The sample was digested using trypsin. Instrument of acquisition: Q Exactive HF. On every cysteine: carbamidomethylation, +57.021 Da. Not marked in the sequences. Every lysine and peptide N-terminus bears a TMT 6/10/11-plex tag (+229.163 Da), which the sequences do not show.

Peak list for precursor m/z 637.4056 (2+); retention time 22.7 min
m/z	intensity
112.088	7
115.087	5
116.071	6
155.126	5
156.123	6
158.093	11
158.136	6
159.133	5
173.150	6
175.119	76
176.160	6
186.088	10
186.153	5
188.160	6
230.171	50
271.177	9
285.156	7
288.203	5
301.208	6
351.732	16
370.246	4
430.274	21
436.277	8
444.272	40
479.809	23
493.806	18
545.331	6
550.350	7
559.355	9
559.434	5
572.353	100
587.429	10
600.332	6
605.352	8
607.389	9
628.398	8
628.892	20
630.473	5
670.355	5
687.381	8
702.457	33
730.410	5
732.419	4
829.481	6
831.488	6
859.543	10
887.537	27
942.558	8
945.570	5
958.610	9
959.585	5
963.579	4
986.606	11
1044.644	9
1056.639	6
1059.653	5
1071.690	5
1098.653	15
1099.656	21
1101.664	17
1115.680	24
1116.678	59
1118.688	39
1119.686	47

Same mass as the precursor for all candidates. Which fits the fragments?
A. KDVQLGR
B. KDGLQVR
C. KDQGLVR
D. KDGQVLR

KDGQVLR (D). For the b and y ions, the match counts are 6 for A, 6 for B, 8 for C and 11 for D.

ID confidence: very high, 98%
Assignments: 572.353 = y5 | 175.119 = y1 | 230.171 = intact tag | 444.272 = b4^2+ | 702.457 = b2 | 887.537 = b4 | 628.892 = precursor-NH3^2+ | 493.806 = b5^2+ | 986.606 = b5 | 158.093 = y1-NH3 | 186.088 = GQ internal | 859.543 = a4 | 587.429 = b1 | 958.610 = a5 | 271.177 = y2-NH3 | 628.398 = precursor-H2O^2+ | 687.381 = y6 | 550.350 = b6^2+ | 285.156 = GQV internal | 112.088 = imm R-NH3 | 559.434 = a1 | 288.203 = y2 | 670.355 = y6-NH3 | 370.246 = y3-NH3